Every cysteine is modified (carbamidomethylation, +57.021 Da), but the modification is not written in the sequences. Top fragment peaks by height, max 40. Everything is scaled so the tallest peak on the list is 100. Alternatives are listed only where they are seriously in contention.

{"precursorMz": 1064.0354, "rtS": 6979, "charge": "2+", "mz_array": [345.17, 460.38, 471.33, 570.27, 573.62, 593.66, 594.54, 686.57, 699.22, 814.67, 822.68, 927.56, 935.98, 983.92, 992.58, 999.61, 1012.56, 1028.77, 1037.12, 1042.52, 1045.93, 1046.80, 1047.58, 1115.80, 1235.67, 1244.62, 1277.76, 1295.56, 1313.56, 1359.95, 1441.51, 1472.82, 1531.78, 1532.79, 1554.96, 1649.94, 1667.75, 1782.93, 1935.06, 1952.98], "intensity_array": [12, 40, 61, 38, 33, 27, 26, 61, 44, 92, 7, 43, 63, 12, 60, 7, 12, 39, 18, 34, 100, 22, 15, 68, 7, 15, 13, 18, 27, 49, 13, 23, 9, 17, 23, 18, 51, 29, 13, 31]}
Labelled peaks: 345.17 -> y3, 460.38 -> y4, 573.62 -> y5, 686.57 -> y6, 814.67 -> y7, 927.56 -> y8, 1012.56 -> b8, 1028.77 -> y9, 1115.80 -> y10, 1244.62 -> y11, 1295.56 -> b11-H2O, 1313.56 -> b11, 1359.95 -> y12, 1441.51 -> b12, 1472.82 -> y13, 1554.96 -> b13, 1649.94 -> b14-H2O, 1667.75 -> b14, 1782.93 -> b15, 1935.06 -> b17-H2O, 1952.98 -> b17
Match: YFTDQLDESTLQLLDGLR (near certain)
Mods: none
Elemental formula: C94H147N23O33
Calculated mass: 2126.0532 Da
Intensity explained: 55%
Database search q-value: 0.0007
Species: Saccharomyces cerevisiae
Precursor neutral mass: 2126.056 Da

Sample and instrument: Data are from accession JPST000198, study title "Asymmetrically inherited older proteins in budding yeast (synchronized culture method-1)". The specimen is from Saccharomyces cerevisiae. Alpha-factor G1 arrest, one synchronized cycle with stable isotope amino acid pulse labelling of new proteins, separation of mother and daughter cells, protein fractionation into up to 24 fractions, LC-MS/MS on LTQ Orbitrap. Experimental condition: material: mother cells; treatment: alpha-factor synchronization; time: one cell cycle after G1 release; fraction: fraction 1. The digestion used trypsin. Spectra from LTQ Orbitrap. MS2 resolution: low (0.5 m/z tolerance).